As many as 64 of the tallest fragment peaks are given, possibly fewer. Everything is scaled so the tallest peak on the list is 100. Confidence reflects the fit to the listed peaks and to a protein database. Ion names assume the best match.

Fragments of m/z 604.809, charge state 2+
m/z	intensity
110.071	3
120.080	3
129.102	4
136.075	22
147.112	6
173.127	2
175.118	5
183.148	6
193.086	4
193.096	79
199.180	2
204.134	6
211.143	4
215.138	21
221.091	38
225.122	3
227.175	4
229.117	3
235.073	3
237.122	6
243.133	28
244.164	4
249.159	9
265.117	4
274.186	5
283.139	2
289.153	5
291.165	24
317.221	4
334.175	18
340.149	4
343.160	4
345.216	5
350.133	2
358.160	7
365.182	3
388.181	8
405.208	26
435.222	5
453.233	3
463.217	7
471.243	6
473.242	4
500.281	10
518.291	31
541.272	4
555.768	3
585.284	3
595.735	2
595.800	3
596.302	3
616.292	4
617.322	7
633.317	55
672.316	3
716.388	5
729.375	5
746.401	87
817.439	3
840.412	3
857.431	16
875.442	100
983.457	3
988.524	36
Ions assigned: 147.112 = y1, 204.134 = y2, 291.165 = y3, 405.208 = y4, 518.291 = y5, 633.317 = y6, 746.401 = y7, 875.442 = y8, 988.524 = y9, 221.091 = b2, 334.175 = b3, 463.217 = b4, 129.102 = y1-H2O, 388.181 = y4-NH3, 500.281 = y5-H2O, 616.292 = y6-NH3, 729.375 = y7-NH3, 857.431 = y8-H2O, 193.096 = a2, 435.222 = a4, 595.800 = precursor-H2O++, 215.138 = IE-CO internal, 225.122 = IE-H2O internal, 229.117 = LD internal, 243.133 = IE internal, 340.149 = ELD-H2O internal, 343.160 = DLN internal, 358.160 = ELD internal, 471.243 = IELD internal, 136.075 = Imm-Y, 596.302 = precursor-H2O++ isotope
Proposed peptide: GYIELDLNSGK, probability 99%
Chemical formula: C53H85N13O19 | Calculated monoisotopic mass: 1207.6085 Da | Observed mass: 1207.603 Da | Specificity: one end was not made by the enzyme

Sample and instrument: Digestion of the proteins employed trypsin. Run on Orbitrap Fusion Lumos, fragmented with HCD.